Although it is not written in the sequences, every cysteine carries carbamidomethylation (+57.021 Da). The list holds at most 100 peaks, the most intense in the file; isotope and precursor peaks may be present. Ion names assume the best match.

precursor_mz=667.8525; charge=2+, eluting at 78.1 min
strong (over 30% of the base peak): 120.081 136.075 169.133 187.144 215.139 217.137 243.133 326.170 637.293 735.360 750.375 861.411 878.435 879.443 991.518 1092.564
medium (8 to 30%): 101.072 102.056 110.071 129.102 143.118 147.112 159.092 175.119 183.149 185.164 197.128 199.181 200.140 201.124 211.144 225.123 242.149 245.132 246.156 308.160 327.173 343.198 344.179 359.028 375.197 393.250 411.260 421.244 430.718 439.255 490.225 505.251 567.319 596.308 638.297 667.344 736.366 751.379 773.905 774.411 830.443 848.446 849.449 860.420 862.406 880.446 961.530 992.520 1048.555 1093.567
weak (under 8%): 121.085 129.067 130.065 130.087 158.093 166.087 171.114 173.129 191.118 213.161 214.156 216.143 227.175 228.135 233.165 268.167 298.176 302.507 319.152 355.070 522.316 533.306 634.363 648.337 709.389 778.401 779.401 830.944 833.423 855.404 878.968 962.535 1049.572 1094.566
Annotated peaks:
* 175.119 = y1 +R
* 246.156 = y2 +A
* 375.197 = y3 +E
* 490.225 = y4 +D
* 637.293 = y5 +F
* 319.152 = y5++
* 750.375 = y6 +I
* 878.435 = y7 +Q
* 991.518 = y8 +I
* 1092.564 = y9 +T
* 243.133 = b2 +EL
* 344.179 = b3 +T
* 158.093 = y1-NH3
* 860.420 = y7-H2O
* 861.411 = y7-NH3
* 430.718 = y7-H2O++
* 225.123 = b2-H2O
* 326.170 = b3-H2O
* 439.255 = b4-H2O
* 102.056 = a1
* 215.139 = a2
* 214.156 = internal IQ-CO
* 242.149 = internal IQ
* 343.198 = internal TIQ
* 101.072 = imm. Q
* 120.081 = imm. F
* 121.085 = imm. F 13C
* 216.143 = a2 13C
* 327.173 = b3-H2O 13C
* 638.297 = y5 13C
* 751.379 = y6 13C
* 879.443 = y7 13C
* 880.446 = y7 13C2
* 992.520 = y8 13C
* 1093.567 = y9 13C
* 1094.566 = y9 13C2
Proposed peptide: ELTIQIFDEAR - 99%
Chemical formula: C59H95N15O20
Precursor mass error: +2.0 ppm
Matched intensity: 58%
Order not shown by the fragments: E1-L2

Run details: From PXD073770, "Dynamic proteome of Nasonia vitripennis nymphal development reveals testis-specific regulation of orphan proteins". The sample originates from Nasonia vitripennis. Protease: trypsin. For these measurements the instrument was Q Exactive HF.